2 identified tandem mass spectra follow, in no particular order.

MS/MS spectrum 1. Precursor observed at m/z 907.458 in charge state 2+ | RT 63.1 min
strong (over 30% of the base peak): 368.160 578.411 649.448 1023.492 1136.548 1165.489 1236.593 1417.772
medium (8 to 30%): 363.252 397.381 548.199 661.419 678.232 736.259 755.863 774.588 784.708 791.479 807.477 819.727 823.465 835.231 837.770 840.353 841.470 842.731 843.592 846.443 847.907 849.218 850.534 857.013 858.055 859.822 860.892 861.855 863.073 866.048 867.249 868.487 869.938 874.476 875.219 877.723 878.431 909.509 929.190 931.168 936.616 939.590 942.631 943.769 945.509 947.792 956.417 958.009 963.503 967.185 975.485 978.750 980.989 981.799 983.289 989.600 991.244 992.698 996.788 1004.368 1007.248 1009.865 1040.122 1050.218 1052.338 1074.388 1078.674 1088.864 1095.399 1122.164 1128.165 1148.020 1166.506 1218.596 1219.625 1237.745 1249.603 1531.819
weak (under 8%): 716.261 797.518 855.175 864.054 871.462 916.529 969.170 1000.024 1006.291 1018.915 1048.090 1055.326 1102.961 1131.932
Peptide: NPANPAILSEASAPIPHD
Est. probability: 90%
PTMs: none
Residues whose order the peaks leave open: N1-A3, P5-A6, S9-A13, P14-I15, P16-D18
Assigned peaks: {"y3": 368.160, "b8": 791.479, "y17-H2O^2": 841.470, "y10": 1023.492, "y11": 1136.548, "b13-H2O": 1218.596, "b13-NH3": 1219.625, "b13": 1236.593, "y12": 1249.603, "y14": 1417.772, "y15": 1531.819}

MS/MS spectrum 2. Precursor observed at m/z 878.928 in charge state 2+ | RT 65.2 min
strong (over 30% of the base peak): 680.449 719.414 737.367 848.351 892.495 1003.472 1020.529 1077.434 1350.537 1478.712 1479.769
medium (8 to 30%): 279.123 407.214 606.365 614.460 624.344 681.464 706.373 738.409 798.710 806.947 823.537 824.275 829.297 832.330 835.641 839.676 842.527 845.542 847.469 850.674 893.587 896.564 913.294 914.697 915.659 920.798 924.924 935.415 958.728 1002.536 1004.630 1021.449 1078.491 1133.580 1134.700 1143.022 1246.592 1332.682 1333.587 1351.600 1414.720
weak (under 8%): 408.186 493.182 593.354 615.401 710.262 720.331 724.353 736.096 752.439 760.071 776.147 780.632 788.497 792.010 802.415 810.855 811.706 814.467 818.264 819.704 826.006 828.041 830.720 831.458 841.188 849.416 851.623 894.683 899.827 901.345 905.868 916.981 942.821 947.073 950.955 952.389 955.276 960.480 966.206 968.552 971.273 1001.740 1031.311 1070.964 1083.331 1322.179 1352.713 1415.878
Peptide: SEMYLIQPDSSVKPY
Est. probability: 90%
PTMs: none
Residues whose order the peaks leave open: S1-L5, Q7-V12, P14-Y15
Assigned peaks: {"y2": 279.123, "y3": 407.214, "b4-H2O": 493.182, "b6": 737.367, "y9-NH3": 1003.472, "y9": 1020.529, "y10": 1133.580, "b12-NH3": 1333.587, "b13": 1478.712}

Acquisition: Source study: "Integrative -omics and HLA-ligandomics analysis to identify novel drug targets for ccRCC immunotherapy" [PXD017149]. Sample species: Homo sapiens. HLA class I (W6/32) and class II (Tü39, L243) peptide complexes immunoaffinity purified from tissue; peptides analysed by reversed-phase nanoLC-MS/MS on LTQ Orbitrap, five technical replicates per sample; Proteome Discoverer search, unspecific cleavage, 5% FDR. Protease digestion: not performed. Fragmentation: CID; instrument: LTQ Orbitrap.